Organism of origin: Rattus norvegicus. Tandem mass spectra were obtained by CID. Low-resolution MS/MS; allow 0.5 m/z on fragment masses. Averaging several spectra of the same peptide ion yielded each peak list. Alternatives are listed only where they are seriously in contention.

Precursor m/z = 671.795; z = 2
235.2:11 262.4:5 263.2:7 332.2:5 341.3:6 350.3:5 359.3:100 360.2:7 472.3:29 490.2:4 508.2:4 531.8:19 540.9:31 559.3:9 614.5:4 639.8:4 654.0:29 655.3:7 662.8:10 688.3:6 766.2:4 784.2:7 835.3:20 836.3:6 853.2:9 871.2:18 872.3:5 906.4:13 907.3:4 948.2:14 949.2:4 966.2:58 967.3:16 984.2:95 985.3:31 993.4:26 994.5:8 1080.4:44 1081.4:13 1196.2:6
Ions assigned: 359.3 is y3 +PDK; 472.3 is y4 +L; 559.3 is y5 +S; 688.3 is y6 +E; 835.3 is y7 +M(ox); 906.4 is y8 +A; 993.4 is y9 +S; 1080.4 is y10 +S; 540.9 is y10^2; 614.5 is y11^2 +F; 263.2 is b2 +DF; 508.2 is b5 +SSA; 655.3 is b6 +M(ox); 784.2 is b7 +E; 871.2 is b8 +S; 984.2 is b9 +L; 531.8 is y10-H2O^2; 332.2 is b3-H2O; 490.2 is b5-H2O; 766.2 is b7-H2O; 853.2 is b8-H2O; 235.2 is a2; 662.8 is precursor-H2O^2; 360.2 is y3 isotope; 836.3 is y7 isotope; 872.3 is b8 isotope; 907.3 is y8 isotope; 985.3 is b9 isotope; 994.5 is y9 isotope
Plausible peptides:
* DFSSAM(ox)ESLPDK 0.99
PTMs: oxidation on M6
Theoretical neutral mass: 1341.5758 Da
Intensity explained: 78%
Order not shown by the fragments: P10-K12